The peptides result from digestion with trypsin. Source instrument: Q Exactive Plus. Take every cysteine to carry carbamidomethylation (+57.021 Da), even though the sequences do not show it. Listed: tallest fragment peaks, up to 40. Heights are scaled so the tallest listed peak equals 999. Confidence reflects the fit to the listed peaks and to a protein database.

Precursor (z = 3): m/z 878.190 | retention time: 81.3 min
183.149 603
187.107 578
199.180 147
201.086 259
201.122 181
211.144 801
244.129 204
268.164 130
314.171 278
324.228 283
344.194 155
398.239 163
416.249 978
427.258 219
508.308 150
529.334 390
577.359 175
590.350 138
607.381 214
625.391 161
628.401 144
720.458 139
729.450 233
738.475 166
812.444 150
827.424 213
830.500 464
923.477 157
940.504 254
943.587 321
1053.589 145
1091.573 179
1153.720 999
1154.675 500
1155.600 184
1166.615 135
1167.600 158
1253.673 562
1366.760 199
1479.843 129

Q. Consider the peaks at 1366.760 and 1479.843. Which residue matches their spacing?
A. That is a gap of 113.083, so it matches leucine or isoleucine (L/I) (residue mass 113.084).

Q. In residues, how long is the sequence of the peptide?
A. 24 residues.

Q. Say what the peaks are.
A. internal IP-CO 183.149 | b2 201.086 | y2-NH3 201.122 | internal IP 211.144 | internal KD 244.129 | b3 314.171 | internal LIP 324.228 | y4-H2O 398.239 | y4 416.249 | b4 427.258 | y5 529.334 | y11^2 577.359 | y12-NH3^2 625.391 | y6 628.401 | y7 729.450 | y8 830.500 | y9 943.587 | y11 1153.720 | b11 1253.673 | b12 1366.760 | b13 1479.843

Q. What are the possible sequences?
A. EAIILQNKDEVLIPLLTTVLPTAK
Match probability: 0.98

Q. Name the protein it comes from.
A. Uncharacterized protein (PHATRDRAFT_48245, B7G6H1), residues 608 to 631.

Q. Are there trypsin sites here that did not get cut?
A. n = 1; after K8.

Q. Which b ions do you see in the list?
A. b2, b3, b4, b11, b12 and b13.